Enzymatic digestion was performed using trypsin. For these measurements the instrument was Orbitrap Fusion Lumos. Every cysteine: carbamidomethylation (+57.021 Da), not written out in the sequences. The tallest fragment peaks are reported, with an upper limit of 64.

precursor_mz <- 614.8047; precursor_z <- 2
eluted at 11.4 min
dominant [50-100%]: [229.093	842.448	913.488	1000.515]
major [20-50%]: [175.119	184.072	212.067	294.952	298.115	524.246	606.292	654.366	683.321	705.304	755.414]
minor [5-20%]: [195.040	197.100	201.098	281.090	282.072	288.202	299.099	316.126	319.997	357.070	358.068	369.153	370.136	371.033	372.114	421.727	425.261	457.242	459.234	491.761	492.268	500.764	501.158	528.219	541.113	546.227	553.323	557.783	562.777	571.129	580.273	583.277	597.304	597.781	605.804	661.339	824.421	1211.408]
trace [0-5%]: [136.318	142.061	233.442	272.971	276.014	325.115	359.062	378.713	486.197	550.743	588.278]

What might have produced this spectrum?
1. NNSASTTQHLR: firm

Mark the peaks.
m/z 175.12: y1
m/z 201.10: a2
m/z 212.07: b2-NH3
m/z 229.09: b2
m/z 288.20: y2
m/z 298.12: b3-H2O
m/z 299.10: b3-NH3
m/z 316.13: b3
m/z 369.15: b4-H2O
m/z 370.14: b4-NH3
m/z 421.73: y7(2+)
m/z 425.26: y3
m/z 457.24: y8(2+)
m/z 491.76: y9-H2O(2+)
m/z 500.76: y9(2+)
m/z 553.32: y4
m/z 557.78: y10(2+)
m/z 605.80: p-H2O(2+)
m/z 606.29: p-NH3(2+)
m/z 654.37: y5
m/z 755.41: y6
m/z 842.45: y7
m/z 913.49: y8
m/z 1000.52: y9

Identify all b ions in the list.
b2 and b3.

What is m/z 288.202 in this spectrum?
m/z 288.202 is labelled y2, which refers to the last 2 residues (LR), charge 1+.